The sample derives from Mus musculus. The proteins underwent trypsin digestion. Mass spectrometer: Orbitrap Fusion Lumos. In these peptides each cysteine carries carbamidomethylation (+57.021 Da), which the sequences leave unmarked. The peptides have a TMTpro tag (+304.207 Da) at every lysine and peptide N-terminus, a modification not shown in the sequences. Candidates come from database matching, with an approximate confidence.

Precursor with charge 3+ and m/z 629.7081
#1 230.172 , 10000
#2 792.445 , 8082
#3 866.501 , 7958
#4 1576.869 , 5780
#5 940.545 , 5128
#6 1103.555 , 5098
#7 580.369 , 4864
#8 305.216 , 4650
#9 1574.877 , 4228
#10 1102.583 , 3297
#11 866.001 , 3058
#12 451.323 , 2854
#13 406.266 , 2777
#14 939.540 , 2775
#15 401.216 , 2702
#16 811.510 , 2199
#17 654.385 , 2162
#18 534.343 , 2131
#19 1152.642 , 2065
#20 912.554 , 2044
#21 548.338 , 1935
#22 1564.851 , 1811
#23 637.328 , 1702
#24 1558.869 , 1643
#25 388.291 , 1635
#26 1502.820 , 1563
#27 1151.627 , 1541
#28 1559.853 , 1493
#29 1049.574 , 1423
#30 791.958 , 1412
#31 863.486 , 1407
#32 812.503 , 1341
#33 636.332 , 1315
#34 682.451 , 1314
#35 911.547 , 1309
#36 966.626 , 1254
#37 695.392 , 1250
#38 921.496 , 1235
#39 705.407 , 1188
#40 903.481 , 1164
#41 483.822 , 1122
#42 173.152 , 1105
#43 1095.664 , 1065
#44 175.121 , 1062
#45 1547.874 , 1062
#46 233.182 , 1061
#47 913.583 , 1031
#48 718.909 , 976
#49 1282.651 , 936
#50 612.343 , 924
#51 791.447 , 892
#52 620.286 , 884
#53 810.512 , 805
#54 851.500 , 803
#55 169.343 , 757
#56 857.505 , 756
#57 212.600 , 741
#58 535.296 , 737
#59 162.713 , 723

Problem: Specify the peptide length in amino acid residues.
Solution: 8 residues in total.

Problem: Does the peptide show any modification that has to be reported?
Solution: The answer is no.

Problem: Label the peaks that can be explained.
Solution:
m/z 305.216: whole tag
m/z 406.266: b1
m/z 451.323: y1
m/z 483.822: b3^2+
m/z 548.338: b4^2+
m/z 580.369: y2
m/z 654.385: b6^2+
m/z 695.392: y3
m/z 718.909: b7^2+
m/z 792.445: y4
m/z 903.481: y5-18
m/z 921.496: y5
m/z 966.626: b3
m/z 1095.664: b4

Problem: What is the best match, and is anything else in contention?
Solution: TKQEPDEK
Probability correct: 0.99
Next best: nothing close

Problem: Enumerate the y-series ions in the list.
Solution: y1, y2, y3, y4 and y5.